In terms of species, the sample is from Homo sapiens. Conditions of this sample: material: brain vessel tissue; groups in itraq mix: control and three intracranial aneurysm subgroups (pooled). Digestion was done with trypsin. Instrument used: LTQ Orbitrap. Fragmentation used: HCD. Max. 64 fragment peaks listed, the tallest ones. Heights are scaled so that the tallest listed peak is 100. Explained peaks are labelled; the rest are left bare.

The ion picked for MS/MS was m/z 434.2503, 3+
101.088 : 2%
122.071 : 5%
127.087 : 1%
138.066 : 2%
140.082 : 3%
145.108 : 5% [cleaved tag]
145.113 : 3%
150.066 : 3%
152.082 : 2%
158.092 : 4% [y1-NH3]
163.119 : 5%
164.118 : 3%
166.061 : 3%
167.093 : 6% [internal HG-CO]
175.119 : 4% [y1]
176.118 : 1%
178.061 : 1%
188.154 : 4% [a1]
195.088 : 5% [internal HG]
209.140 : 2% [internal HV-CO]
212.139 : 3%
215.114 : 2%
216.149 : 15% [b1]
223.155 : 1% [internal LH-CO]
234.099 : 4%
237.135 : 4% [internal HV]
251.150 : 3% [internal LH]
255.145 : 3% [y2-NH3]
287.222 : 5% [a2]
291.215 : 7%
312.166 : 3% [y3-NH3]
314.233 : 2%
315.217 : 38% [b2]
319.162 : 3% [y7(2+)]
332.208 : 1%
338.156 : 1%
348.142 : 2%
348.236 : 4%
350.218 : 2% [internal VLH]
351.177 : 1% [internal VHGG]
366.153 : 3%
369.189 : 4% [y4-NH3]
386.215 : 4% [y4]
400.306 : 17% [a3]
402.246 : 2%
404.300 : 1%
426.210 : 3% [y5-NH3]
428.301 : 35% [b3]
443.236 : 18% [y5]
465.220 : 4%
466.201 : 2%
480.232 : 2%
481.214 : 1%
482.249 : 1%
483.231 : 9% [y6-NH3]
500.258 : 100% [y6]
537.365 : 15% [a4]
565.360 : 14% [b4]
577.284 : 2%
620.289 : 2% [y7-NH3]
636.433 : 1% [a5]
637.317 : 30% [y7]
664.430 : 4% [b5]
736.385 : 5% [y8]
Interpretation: (+144.10)-AVLHVHGGGGPR - confident, 99%
Theoretical neutral mass: 1299.7282 Da | Error: +0.7 ppm | Bonds covered: 9 of 11 | Source protein: Basement membrane-specific heparan sulfate proteoglycan core protein (HSPG2, P98160) | Protein positions: 1946-1957 | Protein's organism: Homo sapiens